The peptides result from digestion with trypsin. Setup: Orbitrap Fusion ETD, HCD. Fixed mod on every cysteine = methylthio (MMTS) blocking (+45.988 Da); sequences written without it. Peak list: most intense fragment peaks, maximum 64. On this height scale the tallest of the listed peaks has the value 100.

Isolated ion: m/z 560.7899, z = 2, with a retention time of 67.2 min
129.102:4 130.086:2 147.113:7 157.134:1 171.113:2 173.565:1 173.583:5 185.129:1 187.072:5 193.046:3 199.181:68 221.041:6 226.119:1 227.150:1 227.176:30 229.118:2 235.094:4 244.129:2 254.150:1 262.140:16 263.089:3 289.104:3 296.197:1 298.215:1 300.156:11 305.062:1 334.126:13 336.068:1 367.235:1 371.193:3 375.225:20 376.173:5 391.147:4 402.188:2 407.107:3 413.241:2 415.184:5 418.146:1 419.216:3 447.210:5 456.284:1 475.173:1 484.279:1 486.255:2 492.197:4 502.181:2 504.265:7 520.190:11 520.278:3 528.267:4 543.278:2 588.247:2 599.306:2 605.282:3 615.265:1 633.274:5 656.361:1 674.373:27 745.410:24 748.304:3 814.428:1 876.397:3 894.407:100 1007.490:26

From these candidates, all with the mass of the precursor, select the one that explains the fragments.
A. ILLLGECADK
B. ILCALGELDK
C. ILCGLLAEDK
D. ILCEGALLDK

(B)

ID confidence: 99%
Fragment ions: 129.102: y1-H2O | 130.086: y1-NH3 | 147.113: y1 | 157.134: AL-CO internal | 171.113: LG internal | 185.129: AL internal | 187.072: GE internal | 193.046: CA-CO internal | 199.181: a2 | 221.041: CA internal | 227.176: b2 | 229.118: LD internal | 235.094: LC-CO internal | 244.129: y2-H2O | 262.140: y2 | 263.089: LC internal | 300.156: LGE internal | 334.126: LCA internal | 371.193: ALGE internal | 375.225: y3 | 376.173: b3 | 391.147: CALG internal | 413.241: LGEL internal | 415.184: GELD internal | 419.216: a4 | 447.210: b4 | 486.255: y4-H2O | 504.265: y4 | 543.278: y5-H2O | 599.306: b6-H2O | 656.361: y6-H2O | 674.373: y6 | 745.410: y7 | 876.397: y8-H2O | 894.407: y8 | 1007.490: y9